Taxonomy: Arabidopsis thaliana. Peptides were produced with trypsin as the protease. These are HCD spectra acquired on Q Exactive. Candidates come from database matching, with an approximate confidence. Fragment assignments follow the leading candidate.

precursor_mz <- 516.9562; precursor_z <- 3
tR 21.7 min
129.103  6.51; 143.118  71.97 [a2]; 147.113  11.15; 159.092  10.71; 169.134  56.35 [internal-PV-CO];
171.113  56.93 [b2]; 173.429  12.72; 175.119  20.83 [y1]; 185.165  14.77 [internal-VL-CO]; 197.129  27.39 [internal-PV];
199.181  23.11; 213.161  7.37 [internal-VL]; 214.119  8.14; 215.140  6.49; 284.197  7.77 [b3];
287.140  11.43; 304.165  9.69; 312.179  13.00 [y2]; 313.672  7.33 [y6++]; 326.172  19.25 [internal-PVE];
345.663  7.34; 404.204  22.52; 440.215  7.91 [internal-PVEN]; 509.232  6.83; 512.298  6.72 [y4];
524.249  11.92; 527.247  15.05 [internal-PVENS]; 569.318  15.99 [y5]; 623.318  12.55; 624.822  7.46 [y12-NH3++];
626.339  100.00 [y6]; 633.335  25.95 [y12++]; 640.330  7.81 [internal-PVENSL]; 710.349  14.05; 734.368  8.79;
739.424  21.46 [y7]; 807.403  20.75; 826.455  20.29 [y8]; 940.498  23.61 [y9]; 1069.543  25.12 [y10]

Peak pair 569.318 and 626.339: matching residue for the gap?
Gap of 57.021 observed, consistent with residue mass 57.021 for glycine (G).

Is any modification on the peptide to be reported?
Nope.

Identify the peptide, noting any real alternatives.
1. AVLPVENSLGGSIHR (confidence 99%)